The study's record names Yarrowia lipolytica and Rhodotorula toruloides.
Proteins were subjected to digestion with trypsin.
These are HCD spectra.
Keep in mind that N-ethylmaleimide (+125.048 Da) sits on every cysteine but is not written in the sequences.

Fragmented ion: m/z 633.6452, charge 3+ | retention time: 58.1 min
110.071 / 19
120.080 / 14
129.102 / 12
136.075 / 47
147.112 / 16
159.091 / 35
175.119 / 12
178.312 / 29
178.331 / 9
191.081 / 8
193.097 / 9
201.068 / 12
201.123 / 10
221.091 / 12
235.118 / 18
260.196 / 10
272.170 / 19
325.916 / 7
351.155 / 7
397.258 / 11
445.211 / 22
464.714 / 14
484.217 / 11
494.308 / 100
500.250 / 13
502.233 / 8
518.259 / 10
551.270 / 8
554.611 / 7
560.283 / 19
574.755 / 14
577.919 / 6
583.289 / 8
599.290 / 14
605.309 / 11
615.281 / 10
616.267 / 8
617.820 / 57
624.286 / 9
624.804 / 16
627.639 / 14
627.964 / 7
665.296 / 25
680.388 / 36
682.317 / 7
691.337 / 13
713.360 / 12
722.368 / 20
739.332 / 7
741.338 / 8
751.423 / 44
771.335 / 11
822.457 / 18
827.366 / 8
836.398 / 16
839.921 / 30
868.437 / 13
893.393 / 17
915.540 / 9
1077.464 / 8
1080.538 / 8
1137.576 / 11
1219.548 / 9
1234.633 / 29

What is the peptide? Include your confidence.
{"YGPSLM(ox)PGGSNAAWPHIK": "99%"}

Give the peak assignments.
m/z 147.112: y1
m/z 260.196: y2
m/z 397.258: y3
m/z 494.308: y4
m/z 680.388: y5
m/z 751.423: y6
m/z 822.457: y7
m/z 1137.576: y11
m/z 1234.633: y12
m/z 617.820: y12^2
m/z 691.337: y13^2
m/z 839.921: y16^2
m/z 868.437: y17^2
m/z 221.091: b2
m/z 518.259: b5
m/z 665.296: b6
m/z 1077.464: b11
m/z 1219.548: b13
m/z 129.102: y1-H2O
m/z 560.283: y11-H2O^2
m/z 500.250: b5-H2O
m/z 193.097: a2
m/z 627.639: precursor-H2O^3
m/z 627.964: precursor-NH3^3
m/z 201.123: int. SL
m/z 235.118: int. PH
m/z 445.211: int. PSLM(ox)
m/z 484.217: int. PGGSNA
m/z 110.071: Imm-H
m/z 136.075: Imm-Y
m/z 159.091: Imm-W